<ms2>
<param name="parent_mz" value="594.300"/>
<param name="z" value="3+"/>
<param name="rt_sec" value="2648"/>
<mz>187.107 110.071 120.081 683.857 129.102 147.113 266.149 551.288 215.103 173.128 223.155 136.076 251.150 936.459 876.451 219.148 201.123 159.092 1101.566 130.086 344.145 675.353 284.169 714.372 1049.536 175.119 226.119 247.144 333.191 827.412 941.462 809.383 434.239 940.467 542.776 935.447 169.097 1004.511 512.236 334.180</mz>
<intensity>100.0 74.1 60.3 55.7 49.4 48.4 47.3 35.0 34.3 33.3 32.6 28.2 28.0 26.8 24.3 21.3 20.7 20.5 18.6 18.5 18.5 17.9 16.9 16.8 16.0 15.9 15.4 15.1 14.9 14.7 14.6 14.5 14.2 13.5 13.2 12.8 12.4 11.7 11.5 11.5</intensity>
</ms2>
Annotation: 147.113: y1+, 333.191: y2+, 434.239: y3+, 876.451: y7+, 1004.511: y8+, 1101.566: y9+, 551.288: y9++, 683.857: y12++, 215.103: b2+, 344.145: b3+, 512.236: b5+, 129.102: y1-H2O+, 130.086: y1-NH3+, 542.776: y9-NH3++, 675.353: y12-NH3++, 187.107: a2+, 169.097: internal AP, 226.119: internal PQ, 266.149: internal APP, 159.092: Imm-W
Putative IDs:
1. DVEAPPAPQNSQLTWK (confidence 0.99)
Modifications: none
Molecular formula: C79H121N21O26
Backbone bonds with an ion: 10 of 15
Source protein: Striatin-3 (Strn3, Q9ERG2)
Location: 158-173
Organism: Mus musculus
Residues the ladder does not order: D1-V2, P6-A7, N10-L13

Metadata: The study covers Homo sapiens and Mus musculus. Sample details: strain: C57BL/6; material: cerebellum; genotype: wild type; extract: whole tissue lysate (8 M urea); method: Orbitrap Exploris 480. Proteins were subjected to digestion with trypsin. Peptide fragmentation: HCD.